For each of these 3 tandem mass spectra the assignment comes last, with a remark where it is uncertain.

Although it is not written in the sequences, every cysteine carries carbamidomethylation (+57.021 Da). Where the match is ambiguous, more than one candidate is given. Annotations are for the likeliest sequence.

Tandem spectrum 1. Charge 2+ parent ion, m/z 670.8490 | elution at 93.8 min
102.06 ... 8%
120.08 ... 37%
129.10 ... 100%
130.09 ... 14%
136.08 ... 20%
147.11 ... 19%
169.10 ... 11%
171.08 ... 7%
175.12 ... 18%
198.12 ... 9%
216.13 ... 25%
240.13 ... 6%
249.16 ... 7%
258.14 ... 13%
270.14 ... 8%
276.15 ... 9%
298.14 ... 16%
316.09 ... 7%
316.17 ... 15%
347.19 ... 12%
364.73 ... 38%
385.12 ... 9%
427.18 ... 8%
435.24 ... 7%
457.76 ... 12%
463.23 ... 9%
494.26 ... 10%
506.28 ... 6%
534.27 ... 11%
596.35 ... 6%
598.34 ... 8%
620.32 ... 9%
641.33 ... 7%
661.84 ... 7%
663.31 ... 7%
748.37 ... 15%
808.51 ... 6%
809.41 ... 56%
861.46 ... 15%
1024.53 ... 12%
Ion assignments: nothing assigned
Assignment: none found
Neutral mass: 1339.683 Da

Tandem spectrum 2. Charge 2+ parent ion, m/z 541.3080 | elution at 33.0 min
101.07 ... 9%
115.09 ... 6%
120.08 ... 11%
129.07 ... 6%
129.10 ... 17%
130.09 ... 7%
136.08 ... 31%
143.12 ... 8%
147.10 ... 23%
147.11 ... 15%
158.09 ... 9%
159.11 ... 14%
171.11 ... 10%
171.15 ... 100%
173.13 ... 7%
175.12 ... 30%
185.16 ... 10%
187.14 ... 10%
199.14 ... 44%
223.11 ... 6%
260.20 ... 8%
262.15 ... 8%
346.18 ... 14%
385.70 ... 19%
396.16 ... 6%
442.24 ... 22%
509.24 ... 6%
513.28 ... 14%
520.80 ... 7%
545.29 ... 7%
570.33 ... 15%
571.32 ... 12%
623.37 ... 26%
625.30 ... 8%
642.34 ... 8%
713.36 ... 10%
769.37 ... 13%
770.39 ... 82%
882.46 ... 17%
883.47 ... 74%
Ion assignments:
internal GA-CO	101.07
internal GA	129.07
internal LG-CO	143.12
y1-NH3	158.09
internal LG	171.11
a2	171.15
y1	175.12
b2	199.14
y2	262.15
y7 2+	385.70
internal GAH(ox)N	396.16
y8 2+	442.24
y5-NH3	625.30
y6	713.36
y7	770.39
y8	883.47
Assignment: VVLGAH(ox)NLSR
Confidence: favoured, 70%
Neutral mass: 1080.601 Da

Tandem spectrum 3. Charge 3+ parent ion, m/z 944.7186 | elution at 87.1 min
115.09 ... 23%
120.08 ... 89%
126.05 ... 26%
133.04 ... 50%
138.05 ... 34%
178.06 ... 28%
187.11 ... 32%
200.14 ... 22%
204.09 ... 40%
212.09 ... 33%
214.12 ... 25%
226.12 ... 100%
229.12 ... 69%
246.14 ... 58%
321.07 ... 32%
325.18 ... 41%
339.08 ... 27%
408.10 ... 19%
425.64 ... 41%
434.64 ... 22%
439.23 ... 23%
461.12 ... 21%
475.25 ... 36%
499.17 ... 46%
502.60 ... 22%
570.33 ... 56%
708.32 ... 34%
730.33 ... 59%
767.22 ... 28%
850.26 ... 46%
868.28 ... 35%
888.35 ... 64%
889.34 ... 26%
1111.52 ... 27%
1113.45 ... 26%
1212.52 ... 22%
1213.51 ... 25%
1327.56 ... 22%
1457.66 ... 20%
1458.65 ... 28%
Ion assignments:
F immonium	120.08
a1	133.04
y2-NH3	229.12
y2	246.14
b2	321.07
internal LPN	325.18
b3	408.10
internal PQVN	439.23
b4-H2O	461.12
y5	570.33
b7	767.22
b8-H2O	850.26
b8	868.28
y24-H2O 2+	1327.56
y13	1457.66
Assignment: CCSAGCATFCSLPNDKEGSCPQVNI
Confidence: probable, 90%
Molecular formula: C112H178N34O42S5
Mass error: -3.6 ppm
Neutral mass: 2831.134 Da

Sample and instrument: Species in the dataset: Mycobacterium tuberculosis and Homo sapiens. Experimental condition: extract: FASP tryptic digest. Proteolysis was carried out with trypsin. MS2 spectra: HCD, acquired on Q Exactive.